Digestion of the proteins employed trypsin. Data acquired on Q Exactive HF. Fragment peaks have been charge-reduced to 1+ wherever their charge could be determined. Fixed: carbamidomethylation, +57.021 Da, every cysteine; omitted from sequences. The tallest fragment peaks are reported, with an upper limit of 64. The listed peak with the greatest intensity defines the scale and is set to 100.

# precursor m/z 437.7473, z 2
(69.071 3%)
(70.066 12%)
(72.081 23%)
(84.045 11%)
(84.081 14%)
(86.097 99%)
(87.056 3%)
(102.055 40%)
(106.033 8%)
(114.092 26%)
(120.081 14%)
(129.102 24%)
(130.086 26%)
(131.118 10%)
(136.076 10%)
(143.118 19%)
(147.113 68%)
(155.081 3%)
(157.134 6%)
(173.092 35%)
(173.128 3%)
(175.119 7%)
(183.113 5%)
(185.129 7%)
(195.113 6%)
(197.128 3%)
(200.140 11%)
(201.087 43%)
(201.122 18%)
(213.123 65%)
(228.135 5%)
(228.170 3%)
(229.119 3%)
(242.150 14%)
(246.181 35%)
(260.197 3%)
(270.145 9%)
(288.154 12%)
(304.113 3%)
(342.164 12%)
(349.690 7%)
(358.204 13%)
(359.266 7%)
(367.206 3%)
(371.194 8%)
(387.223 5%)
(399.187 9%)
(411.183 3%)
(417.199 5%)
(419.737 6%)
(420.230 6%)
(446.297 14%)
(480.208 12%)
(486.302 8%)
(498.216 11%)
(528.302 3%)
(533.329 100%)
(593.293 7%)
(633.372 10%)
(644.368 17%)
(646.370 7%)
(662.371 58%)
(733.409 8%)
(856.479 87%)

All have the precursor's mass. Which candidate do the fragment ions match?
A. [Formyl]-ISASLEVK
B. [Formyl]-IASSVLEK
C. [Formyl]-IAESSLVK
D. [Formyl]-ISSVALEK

Choose C, [Formyl]-IAESSLVK.

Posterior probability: 85%
Peaks accounted for:
147.113: y1
246.181: y2
359.266: y3
446.297: y4
533.329: y5
662.371: y6
733.409: y7
367.206: y7++
213.123: b2
342.164: b3
129.102: y1-H2O
130.086: y1-NH3
228.170: y2-H2O
358.204: y7-H2O++
195.113: b2-H2O
411.183: b4-H2O
498.216: b5-H2O
114.092: a1
185.129: a2
173.092: internal AE-CO
173.128: internal SL-CO
183.113: internal SL-H2O
201.087: internal AE
201.122: internal SL
270.145: internal SSL-H2O
288.154: internal SSL
304.113: internal ESS
387.223: internal SSLV
417.199: internal ESSL
72.081: imm V
84.045: imm E-H2O
84.081: imm K-NH3
86.097: imm L/I
102.055: imm E